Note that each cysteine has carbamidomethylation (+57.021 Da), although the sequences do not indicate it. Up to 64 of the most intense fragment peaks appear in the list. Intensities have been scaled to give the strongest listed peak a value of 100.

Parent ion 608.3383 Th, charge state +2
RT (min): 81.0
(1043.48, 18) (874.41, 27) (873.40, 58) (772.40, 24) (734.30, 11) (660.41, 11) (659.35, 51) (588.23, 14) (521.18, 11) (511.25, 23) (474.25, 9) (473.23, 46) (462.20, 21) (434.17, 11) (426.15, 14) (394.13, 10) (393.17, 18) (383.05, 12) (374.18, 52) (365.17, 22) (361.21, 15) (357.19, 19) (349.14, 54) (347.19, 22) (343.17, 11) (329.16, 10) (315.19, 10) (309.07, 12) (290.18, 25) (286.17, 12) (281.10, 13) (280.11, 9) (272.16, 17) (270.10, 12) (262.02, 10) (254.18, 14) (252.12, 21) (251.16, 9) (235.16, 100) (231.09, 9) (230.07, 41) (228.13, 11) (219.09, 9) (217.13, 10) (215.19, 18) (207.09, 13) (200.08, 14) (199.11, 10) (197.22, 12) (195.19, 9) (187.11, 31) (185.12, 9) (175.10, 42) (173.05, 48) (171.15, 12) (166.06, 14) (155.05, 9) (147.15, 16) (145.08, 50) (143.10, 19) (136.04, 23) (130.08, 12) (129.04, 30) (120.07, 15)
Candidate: [Carbamyl]-EGITIADAVKR
Confidence in the match: probable
Lower-ranked matches: none in contention
Modifications: carbamylation on the N-terminus
Chemical formula: C51H90N16O18
Mass error: +0.1 ppm
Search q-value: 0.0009
Source protein: Phosphoribosylformylglycinamidine synthase (purL, Q8XA46)
Organism: Escherichia coli
Stretches of unproven order: A8-K10
Fragment annotation:
y8: 873.40
y6: 659.35
a1: 145.08
b1: 173.05
y4: 473.23
y1: 175.10
b2: 230.07
y8 iso1: 874.41
y7: 772.40
y10: 1043.48
b4-H2O: 426.15
y5: 588.23
y2-NH3: 286.17
b3: 343.17
y6 iso1: 660.41
a3: 315.19
y4 iso1: 474.25

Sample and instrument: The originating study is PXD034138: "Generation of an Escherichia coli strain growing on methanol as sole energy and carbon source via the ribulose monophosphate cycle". The sample material stems from Escherichia coli. Sample details: material: cells. Protease: trypsin. Data acquired on Orbitrap Fusion Lumos. Fragment tolerance: 0.5 m/z.